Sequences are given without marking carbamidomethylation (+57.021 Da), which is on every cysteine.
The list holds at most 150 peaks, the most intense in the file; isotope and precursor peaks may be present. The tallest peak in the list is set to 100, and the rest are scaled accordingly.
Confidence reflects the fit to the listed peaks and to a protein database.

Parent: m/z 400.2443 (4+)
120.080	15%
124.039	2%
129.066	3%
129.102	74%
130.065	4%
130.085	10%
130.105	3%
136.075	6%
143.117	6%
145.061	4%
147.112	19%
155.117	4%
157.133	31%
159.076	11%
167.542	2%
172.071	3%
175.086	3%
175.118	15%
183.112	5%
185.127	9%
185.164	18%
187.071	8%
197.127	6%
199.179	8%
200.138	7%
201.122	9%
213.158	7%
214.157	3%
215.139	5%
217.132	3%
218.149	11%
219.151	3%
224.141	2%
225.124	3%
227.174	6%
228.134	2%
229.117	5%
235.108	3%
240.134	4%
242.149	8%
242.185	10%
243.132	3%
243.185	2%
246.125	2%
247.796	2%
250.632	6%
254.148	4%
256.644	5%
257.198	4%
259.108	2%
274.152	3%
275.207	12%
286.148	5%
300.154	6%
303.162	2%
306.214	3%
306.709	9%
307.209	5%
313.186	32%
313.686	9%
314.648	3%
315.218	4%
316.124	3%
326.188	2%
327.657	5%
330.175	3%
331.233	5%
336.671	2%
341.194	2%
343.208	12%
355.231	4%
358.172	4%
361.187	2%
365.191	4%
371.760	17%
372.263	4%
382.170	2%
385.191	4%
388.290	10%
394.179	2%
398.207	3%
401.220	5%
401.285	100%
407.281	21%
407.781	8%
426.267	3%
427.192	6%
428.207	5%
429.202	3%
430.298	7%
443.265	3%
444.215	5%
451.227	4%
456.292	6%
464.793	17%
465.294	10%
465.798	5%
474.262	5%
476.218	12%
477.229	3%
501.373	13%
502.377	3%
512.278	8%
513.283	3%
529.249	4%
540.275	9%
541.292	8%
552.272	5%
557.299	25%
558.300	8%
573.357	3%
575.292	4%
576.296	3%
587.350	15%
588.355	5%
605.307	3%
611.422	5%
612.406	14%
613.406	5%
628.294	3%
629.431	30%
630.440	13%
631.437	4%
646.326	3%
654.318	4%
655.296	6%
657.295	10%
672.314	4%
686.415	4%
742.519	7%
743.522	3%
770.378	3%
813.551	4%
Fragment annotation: y1-18 129.102 | y1-17 130.085 | y1-18 isotope 130.105 | y1 147.112 | b2 242.185 | y2-18 257.198 | y2 275.207 | int. LDA 300.154 | y5-17^2+ 306.709 | y5-17^2+ isotope 307.209 | int. AIQ 313.186 | y5^2+ 315.218 | int. GSGN 316.124 | int. KGSG 330.175 | int. IQI 355.231 | y6^2+ 371.760 | y6^2+ isotope 372.263 | y3 388.290 | y7^2+ 407.281 | y7^2+ isotope 407.781 | int. AIQI 426.267 | y8^2+ 464.793 | y8^2+ isotope 465.294 | y8^2+ 2nd isotope 465.798 | y4 501.373 | y4 isotope 502.377 | b6-17 540.275 | b6 557.299 | b6 isotope 558.300 | y5-17 612.406 | y5-17 isotope 613.406 | y5 629.431 | y5 isotope 630.440 | y6 742.519 | y6 isotope 743.522 | y7 813.551
Call: LKGSGNLDAIQIIKK
Confidence in the match: strong, 90%
Mods: none; Molecular formula: C71H128N20O21; Mass error: -5.1 ppm; Bonds covered: 10 of 14; Protein match: T-complex protein 1 subunit beta (cct-2, P47207); Protein positions: 184-198; Observed mass: 1596.948 Da

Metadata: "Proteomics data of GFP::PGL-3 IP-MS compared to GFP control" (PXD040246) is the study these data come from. Sample source (organism): Caenorhabditis elegans. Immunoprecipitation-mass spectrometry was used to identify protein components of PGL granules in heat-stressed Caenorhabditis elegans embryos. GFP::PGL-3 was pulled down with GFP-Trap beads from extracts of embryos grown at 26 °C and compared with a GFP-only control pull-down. Sample conditions: material: embryos; treatment: heat stress (26 °C); extract: GFP-Trap immunoprecipitation. The digestion used trypsin. These are HCD spectra acquired on Orbitrap Exploris 480.